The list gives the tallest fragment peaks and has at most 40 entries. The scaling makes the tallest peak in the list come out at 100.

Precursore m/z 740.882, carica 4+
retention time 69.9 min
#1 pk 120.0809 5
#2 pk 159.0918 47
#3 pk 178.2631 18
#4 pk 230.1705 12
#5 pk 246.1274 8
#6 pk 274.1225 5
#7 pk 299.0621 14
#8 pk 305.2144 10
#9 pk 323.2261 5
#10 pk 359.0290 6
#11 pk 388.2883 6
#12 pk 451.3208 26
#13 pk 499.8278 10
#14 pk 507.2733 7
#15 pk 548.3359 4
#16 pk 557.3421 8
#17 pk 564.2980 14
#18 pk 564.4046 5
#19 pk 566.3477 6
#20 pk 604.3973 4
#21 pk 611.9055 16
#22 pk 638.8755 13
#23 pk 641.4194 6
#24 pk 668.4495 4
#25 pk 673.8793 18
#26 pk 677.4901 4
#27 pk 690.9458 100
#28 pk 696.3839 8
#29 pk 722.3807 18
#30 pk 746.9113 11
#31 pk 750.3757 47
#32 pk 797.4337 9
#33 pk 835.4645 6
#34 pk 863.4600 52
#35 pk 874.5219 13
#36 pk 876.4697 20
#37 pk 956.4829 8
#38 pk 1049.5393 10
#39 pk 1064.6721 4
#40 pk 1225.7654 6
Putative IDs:
  (tmtpro)-SDGWLWC(cam)GTTTDYDK(tmtpro)DK(tmtpro), secure, 99%
Molecular formula: C113[13C]21H201N25[15N]6O41S | Calculated mass: 2959.4844 Da | Matched intensity: 56% | Bond coverage: 14 of 16 | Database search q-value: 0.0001
Ions assigned: b5 at 863.4600, imm W at 159.0918, b4 at 750.3757, y1 at 451.3208, y10(2+) at 876.4697, a4 at 722.3807, b3 at 564.2980, y5(2+) at 638.8755, y7(2+) at 746.9113, y3(2+) at 499.8278, whole tag at 305.2144, b6 at 1049.5393, y8(2+) at 797.4337, y4(2+) at 557.3421, y6(2+) at 696.3839, y11(2+) at 956.4829, b2 at 507.2733, y2 at 566.3477, a5 at 835.4645, y2-H2O at 548.3359

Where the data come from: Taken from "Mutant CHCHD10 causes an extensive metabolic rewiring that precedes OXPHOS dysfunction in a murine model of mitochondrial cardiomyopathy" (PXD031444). The biological material was derived from Mus musculus. Experimental condition: material: heart. Protein cleavage by trypsin. Mass spectrometer: Orbitrap Fusion Lumos. Fragmentation method: HCD.